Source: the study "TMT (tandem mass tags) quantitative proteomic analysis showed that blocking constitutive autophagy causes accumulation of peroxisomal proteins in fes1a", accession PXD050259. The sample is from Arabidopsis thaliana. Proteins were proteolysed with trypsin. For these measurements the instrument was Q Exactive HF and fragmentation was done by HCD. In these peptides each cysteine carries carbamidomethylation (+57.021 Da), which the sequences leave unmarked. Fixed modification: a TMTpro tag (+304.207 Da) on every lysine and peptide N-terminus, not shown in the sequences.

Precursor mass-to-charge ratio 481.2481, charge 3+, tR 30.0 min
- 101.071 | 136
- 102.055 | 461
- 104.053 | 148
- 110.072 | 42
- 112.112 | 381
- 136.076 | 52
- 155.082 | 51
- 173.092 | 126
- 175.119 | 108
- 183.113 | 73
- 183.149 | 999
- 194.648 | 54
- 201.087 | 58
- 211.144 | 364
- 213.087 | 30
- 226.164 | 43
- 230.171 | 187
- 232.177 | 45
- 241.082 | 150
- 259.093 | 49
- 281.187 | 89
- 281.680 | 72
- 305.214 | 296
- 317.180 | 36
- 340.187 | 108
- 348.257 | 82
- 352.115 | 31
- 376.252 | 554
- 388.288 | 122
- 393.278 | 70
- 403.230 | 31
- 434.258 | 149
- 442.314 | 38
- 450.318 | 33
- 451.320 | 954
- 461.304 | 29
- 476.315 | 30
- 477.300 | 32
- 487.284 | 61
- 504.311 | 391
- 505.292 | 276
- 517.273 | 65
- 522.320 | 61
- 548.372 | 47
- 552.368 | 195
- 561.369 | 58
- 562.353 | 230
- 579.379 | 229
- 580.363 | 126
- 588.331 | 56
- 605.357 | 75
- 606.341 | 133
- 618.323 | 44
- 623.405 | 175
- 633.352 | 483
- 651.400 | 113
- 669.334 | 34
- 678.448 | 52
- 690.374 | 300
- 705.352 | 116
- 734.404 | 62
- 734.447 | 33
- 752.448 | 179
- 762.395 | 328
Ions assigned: 175.119 is y1+ | 403.230 is y3+ | 517.273 is y4+ | 618.323 is y5+ | 705.352 is y6+ | 376.252 is b1+ | 505.292 is b2+ | 606.341 is b3+ | 487.284 is b2-H2O+ | 588.331 is b3-H2O+ | 348.257 is a1+ | 477.300 is a2+ | 102.055 is immonium E | 104.053 is immonium M | 305.214 is intact tag
Interpretation: AETMSTNVER
Estimated probability: 99%
Monoisotopic mass: 1440.7203 Da
Share of listed intensity explained: 24%
Measured neutral mass: 1440.722 Da
Residues the ladder does not order: V8-E9